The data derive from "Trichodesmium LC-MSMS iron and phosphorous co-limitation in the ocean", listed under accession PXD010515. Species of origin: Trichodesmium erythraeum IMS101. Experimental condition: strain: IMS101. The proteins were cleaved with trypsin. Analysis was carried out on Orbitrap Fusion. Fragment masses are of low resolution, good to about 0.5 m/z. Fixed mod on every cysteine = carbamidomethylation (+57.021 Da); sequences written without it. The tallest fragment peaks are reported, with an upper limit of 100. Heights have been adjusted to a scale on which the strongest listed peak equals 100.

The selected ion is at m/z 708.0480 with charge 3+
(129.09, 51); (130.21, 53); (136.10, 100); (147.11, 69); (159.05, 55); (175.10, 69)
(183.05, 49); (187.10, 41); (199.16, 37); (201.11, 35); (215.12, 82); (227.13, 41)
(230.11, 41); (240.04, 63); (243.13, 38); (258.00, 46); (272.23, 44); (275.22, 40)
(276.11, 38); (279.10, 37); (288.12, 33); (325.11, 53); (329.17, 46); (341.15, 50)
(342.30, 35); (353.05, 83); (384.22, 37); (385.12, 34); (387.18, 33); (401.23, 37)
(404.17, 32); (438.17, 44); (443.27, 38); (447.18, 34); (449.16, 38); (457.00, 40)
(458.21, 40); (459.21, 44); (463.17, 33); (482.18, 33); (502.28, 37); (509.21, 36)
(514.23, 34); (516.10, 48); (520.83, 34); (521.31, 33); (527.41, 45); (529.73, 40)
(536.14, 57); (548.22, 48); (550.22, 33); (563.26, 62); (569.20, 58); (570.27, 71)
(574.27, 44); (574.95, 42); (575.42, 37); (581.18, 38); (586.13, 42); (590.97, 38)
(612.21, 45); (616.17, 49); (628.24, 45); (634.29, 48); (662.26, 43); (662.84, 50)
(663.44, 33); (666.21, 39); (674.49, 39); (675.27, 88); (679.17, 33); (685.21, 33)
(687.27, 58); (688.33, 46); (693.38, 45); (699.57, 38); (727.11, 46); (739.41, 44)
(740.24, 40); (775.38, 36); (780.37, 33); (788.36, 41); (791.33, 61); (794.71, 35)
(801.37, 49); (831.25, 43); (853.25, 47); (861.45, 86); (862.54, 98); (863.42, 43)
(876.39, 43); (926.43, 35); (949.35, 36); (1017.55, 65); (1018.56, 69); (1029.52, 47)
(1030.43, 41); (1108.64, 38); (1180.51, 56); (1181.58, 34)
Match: EQLLTLEDYGVSVTDALKK (secure)
Modified residues: none | Calculated monoisotopic mass: 2121.1205 Da | Intensity explained: 17% | Bonds covered: 9 of 18 | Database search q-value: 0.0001 | Protein: ORC1/DEAH AAA+ ATPase domain-containing protein (Tery_1783, Q114N2) | Measured neutral mass: 2121.122 Da | Residues the ladder does not order: E1-Q2, L4-D8, G10-V11, S12-T14, A16-L17
Ions assigned:
  136.10 Y immonium
  675.27 y6 or b12++
  861.45 y8
  147.11 y1
  1017.55 y10
  129.09 y1-H2O
  258.00 b2
  574.27 y5
  459.21 y4
  876.39 y16++
  230.11 a2
  275.22 y2
  590.97 y11++
  509.21 y10++